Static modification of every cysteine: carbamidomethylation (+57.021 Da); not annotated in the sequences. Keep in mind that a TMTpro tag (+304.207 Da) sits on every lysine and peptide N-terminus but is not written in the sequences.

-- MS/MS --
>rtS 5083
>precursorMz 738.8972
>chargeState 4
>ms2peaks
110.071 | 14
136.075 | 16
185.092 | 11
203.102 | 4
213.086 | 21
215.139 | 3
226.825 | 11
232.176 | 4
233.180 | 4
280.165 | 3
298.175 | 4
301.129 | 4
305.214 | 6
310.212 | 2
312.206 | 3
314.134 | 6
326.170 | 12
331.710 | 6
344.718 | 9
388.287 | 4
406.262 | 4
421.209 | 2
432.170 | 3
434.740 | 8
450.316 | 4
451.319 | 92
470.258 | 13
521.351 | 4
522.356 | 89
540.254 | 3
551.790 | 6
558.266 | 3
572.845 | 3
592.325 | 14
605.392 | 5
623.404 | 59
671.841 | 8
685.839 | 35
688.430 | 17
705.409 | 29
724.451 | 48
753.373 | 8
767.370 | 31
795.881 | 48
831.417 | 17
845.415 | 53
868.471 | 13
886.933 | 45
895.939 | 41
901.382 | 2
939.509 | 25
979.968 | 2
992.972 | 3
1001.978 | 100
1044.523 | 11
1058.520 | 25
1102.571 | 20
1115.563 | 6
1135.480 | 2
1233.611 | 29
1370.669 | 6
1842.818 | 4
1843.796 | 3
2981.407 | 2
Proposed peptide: TGELYAYMHYGVTPDLLTTAK, probability 99%
Formula: C123[13C]14H212N26[15N]4O39S | Observed mass: 2951.560 Da | Residues whose order the peaks leave open: G2-E3, P14-D15
Peak labels: {"y1": 451.319, "y2": 522.356, "y3": 623.404, "y3^2+": 312.206, "y4": 724.451, "b1": 406.262, "b3": 592.325, "b4": 705.409, "b5": 868.471, "b6": 939.509, "b7": 1102.571, "b8": 1233.611, "b9": 1370.669, "b9^2+": 685.839, "b10^2+": 767.370, "b11^2+": 795.881, "b12^2+": 845.415, "b13^2+": 895.939, "b15^2+": 1001.978, "b16^2+": 1058.520, "y3-H2O": 605.392, "y8-H2O^2+": 572.845, "b13-H2O^2+": 886.933, "b15-H2O^2+": 992.972, "internal PD-CO": 185.092, "internal TT": 203.102, "internal PD": 213.086, "internal LT": 215.139, "internal VTP-H2O": 280.165, "internal VTP": 298.175, "internal HY": 301.129, "internal TPD": 314.134, "internal PDL": 326.170, "internal YGVT": 421.209, "internal YMH": 432.170, "Imm-H": 110.071, "Imm-Y": 136.075, "intact tag": 305.214}

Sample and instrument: Proteolysis was carried out with trypsin. Spectra were acquired on Orbitrap Fusion Lumos.